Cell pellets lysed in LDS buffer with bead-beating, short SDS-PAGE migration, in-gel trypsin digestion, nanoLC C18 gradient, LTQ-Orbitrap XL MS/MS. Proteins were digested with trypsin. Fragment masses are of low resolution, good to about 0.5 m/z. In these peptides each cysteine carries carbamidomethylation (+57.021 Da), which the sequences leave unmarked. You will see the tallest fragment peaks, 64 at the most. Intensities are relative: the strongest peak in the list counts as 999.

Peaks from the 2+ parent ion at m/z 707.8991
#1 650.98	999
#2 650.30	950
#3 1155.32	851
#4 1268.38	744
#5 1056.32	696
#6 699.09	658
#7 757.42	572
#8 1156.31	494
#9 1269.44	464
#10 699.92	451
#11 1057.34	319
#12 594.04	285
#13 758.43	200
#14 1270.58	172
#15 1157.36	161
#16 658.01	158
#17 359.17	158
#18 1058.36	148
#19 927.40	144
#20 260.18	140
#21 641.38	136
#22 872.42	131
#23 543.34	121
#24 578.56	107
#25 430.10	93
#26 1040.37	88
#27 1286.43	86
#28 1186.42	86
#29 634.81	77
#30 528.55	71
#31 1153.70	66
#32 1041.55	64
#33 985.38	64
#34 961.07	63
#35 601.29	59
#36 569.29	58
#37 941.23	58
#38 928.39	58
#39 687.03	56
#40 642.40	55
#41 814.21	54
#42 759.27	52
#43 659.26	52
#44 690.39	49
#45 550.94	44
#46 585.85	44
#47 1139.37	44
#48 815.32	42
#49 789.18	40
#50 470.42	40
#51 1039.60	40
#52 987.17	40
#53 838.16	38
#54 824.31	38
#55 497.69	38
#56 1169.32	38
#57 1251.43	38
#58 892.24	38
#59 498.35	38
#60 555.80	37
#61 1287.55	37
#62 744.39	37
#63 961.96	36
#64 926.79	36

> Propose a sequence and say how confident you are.
DLSNIDRIEVLK (firm)

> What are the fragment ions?
y2	260.18
y3	359.17
b4	430.10
b5	543.34
b10++	578.56
y10++	594.04
y5	601.29
y11-H2O++ or b6-NH3	641.38
y11++	650.30
b6	658.01
parent-H2O++	699.09
y6	757.42
y6 isotope	758.43
b7	814.21
y7	872.42
b8	927.40
b8 isotope	928.39
y8	985.38
b9	1056.32
b9 isotope	1057.34
b10	1155.32
b10 isotope	1156.31
y10	1186.42
b11-NH3	1251.43
b11	1268.38
b11 isotope	1269.44